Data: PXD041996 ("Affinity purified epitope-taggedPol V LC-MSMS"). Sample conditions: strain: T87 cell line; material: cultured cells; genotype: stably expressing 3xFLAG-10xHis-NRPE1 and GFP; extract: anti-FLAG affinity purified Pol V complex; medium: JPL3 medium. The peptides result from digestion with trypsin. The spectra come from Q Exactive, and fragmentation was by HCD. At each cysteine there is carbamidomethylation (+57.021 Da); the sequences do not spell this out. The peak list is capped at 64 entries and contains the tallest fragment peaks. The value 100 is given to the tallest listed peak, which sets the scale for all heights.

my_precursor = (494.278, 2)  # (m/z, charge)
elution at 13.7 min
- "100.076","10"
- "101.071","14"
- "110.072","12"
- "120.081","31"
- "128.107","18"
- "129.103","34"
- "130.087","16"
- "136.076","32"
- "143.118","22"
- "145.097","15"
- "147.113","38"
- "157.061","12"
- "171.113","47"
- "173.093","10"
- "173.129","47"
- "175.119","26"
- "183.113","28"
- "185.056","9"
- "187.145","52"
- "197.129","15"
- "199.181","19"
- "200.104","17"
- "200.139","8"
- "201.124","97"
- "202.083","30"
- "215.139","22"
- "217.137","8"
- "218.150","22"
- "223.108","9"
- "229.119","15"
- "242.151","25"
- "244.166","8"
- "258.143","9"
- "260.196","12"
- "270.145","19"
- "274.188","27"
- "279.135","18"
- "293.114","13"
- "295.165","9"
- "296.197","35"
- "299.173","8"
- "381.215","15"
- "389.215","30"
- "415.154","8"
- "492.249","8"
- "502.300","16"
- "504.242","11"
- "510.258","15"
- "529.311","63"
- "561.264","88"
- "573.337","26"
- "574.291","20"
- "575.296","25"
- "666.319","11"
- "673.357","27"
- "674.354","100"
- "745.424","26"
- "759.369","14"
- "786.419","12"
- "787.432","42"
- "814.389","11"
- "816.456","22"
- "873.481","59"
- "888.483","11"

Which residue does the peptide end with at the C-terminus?
Lysine, symbol K.

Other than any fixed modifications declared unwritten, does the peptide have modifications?
No modification to report.

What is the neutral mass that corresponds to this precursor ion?
With 1.00728 as the proton mass, (m/z − 1.00728) × 2 = 986.541 Da.

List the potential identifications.
1. VTILGDGNAK (prob. 99%)

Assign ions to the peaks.
674.354: y7
201.124: b2
561.264: y6
173.129: a2
787.432: y8
147.113: y1
296.197: b3-H2O
129.103: y1-H2O
389.215: y4
183.113: b2-H2O
218.150: y2
130.087: y1-NH3
888.483: y9
504.242: y5
200.139: y2-H2O

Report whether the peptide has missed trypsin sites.
No.

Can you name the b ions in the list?
b2.

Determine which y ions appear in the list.
y1, y2, y4, y5, y6, y7, y8 and y9.